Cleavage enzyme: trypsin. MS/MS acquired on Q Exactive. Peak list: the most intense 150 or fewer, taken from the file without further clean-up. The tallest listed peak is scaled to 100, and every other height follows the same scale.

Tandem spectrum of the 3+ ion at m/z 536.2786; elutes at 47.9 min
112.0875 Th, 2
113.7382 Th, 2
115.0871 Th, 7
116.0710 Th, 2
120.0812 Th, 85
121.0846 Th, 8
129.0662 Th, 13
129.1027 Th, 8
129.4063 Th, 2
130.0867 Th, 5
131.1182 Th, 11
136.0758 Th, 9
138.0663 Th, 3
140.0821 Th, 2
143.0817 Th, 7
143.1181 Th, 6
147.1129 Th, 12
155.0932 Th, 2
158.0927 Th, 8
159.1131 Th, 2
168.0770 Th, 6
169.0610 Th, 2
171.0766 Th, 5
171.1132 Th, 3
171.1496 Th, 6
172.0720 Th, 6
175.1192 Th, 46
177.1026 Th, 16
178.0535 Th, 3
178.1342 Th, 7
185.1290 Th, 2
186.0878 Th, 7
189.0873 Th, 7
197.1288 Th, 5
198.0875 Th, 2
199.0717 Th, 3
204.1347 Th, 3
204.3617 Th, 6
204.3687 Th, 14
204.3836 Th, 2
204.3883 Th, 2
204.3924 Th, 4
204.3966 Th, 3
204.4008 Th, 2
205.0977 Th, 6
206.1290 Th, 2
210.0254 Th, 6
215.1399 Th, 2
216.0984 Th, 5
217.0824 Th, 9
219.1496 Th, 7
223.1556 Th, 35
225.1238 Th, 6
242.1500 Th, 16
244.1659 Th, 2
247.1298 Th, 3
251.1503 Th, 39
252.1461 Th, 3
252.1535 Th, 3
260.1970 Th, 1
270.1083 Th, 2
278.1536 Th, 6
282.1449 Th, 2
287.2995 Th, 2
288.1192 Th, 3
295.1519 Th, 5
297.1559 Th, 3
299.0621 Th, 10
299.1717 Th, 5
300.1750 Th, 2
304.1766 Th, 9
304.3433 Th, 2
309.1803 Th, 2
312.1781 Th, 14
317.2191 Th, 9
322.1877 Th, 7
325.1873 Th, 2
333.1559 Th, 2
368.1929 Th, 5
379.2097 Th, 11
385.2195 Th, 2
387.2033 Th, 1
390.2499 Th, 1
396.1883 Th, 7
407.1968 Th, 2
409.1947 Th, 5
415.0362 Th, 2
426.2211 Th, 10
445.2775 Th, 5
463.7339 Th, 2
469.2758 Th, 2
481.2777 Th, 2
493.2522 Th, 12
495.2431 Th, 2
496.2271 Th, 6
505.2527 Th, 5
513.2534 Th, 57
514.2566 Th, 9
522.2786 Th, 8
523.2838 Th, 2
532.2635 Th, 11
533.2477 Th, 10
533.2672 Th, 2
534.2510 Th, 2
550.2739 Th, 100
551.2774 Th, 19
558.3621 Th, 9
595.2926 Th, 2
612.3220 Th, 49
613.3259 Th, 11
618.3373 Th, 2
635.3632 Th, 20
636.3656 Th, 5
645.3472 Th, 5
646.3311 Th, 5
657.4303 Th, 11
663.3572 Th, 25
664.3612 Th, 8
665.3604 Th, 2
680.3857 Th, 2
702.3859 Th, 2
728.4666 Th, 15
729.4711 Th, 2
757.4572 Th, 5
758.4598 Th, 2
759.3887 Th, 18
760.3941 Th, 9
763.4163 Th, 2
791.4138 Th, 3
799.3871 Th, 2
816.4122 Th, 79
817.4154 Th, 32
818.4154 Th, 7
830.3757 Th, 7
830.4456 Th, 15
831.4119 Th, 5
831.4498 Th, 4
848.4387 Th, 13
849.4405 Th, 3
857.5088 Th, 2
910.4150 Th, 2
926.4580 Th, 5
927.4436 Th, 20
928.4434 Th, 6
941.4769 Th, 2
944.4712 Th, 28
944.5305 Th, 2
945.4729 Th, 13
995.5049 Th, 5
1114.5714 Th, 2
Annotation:
ion	m/z
Imm-R-NH3	112.0875
Imm-F	120.0812
Imm-F M+1	121.0846
internal AG	129.0662
internal GL-CO	143.1181
y1-NH3	158.0927
internal GL	171.1132
internal GN	172.0720
y1	175.1192
internal GF-CO	177.1026
internal LA	185.1290
internal QG	186.0878
internal GF	205.0977
a2	223.1556
internal LQ	242.1500
b5++	247.1298
b2	251.1503
b2 M+1	252.1535
y2-NH3	295.1519
internal GLQ	299.1717
internal GLQ M+1	300.1750
b3-H2O	304.1766
y2	312.1781
b3	322.1877
internal QGF	333.1559
b4	379.2097
b8-H2O++	387.2033
y3-NH3	409.1947
y3	426.2211
y8-H2O++	463.7339
b5	493.2522
y4-H2O	495.2431
y4-NH3	496.2271
y4	513.2534
y4 M+1	514.2566
a6	522.2786
a6 M+1	523.2838
b6-H2O	532.2635
b6-NH3	533.2477
b6-H2O M+1	533.2672
b6-NH3 M+1	534.2510
b6	550.2739
b6 M+1	551.2774
y5-NH3	595.2926
y5	612.3220
y5 M+1	613.3259
a7	635.3632
a7 M+1	636.3656
b7-H2O	645.3472
b7-NH3	646.3311
b7	663.3572
b7 M+1	664.3612
b7 M+2	665.3604
y6	759.3887
y6 M+1	760.3941
a8	763.4163
b8	791.4138
y7-NH3	799.3871
y7	816.4122
y7 M+1	817.4154
y7 M+2	818.4154
b9-NH3	831.4119
b9	848.4387
b9 M+1	849.4405
y8-H2O	926.4580
y8-NH3	927.4436
y8-NH3 M+1	928.4434
y8	944.4712
y8 M+1	945.4729
b10	995.5049
y10	1114.5714
First choice: HLAGNGLQGFVSNHR (0.99)
Chemical formula: C69H107N25O20
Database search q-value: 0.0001
Residues the ladder does not order: H1-L2